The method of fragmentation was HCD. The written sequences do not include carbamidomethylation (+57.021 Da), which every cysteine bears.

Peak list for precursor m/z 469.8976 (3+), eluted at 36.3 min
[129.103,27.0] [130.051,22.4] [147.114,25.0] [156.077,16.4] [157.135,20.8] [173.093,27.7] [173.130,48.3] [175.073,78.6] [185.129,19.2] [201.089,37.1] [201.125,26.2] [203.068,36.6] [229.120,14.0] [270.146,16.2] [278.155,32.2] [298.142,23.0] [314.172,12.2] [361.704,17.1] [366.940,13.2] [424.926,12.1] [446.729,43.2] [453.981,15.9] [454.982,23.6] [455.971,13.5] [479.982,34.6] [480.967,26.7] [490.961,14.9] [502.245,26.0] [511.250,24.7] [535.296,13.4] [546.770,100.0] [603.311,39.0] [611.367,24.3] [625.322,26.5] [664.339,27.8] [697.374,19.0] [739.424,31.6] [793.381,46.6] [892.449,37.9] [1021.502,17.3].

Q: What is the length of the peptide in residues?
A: Length: 12 residues.

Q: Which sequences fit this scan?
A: AMLAEVEEEKMK (highly likely)

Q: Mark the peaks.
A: 129.103 (y1-H2O) | 147.114 (y1) | 278.155 (y2) | 314.172 (LAE internal) | 446.729 (y7^2) | 502.245 (y8-H2O^2) | 511.250 (y8^2) | 535.296 (y4) | 546.770 (y9^2) | 603.311 (y10^2) | 664.339 (y5) | 793.381 (y6) | 892.449 (y7) | 1021.502 (y8)

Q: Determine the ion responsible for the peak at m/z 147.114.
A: The ion y1 accounts for m/z 147.114: the last residue (K), charge 1+.